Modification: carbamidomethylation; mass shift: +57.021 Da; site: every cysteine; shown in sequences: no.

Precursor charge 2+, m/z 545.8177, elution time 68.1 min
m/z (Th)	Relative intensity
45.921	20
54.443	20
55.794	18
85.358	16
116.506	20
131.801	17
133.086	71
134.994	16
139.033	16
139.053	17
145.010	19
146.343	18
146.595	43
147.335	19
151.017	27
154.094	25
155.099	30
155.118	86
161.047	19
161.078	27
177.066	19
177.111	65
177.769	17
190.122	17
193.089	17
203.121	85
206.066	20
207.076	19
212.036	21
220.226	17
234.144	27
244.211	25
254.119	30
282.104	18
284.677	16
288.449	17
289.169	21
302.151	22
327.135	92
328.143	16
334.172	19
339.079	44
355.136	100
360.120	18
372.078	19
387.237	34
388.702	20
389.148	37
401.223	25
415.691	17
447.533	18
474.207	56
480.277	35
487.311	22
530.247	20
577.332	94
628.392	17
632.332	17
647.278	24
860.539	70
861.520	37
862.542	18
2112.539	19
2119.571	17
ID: VMGLLPFVSK
Confidence: 0.98
Modified residues: none | Calculated mass: 1089.6256 Da | Precursor mass error: -4.4 ppm | Matched intensity: 19% | Bond coverage: 5 of 9 | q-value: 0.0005 | Protein match: Small ribosomal subunit protein bS18c (rps18, O20032) | Position in protein: 122-131 | Stretches of unproven order: V1-M2, G3-L4, F7-V8, S9-K10
Marked peaks: 234.144 -> y2 | 480.277 -> y4 | 577.332 -> y5 | 289.169 -> y5++ | 860.539 -> y8 | 401.223 -> b4 | 203.121 -> a2

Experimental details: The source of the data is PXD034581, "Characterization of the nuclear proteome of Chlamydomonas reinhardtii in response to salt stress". The sample was obtained from Chlamydomonas reinhardtii. The study examines how the green alga Chlamydomonas reinhardtii adapts to moderate salt stress, which raises neutral lipid content without slowing growth. Exponential-phase cultures were given 0.1 M NaCl or plain TAP medium for 24 hours, and the nuclear proteome was compared in three biological replicates per condition. Sample conditions: strain: CC-503 cw92 mt+; material: cells; extract: nuclear proteins; medium: TAP medium; time: 24 h. Cleaved with trypsin. The mass spectrometer used for acquisition was maXis.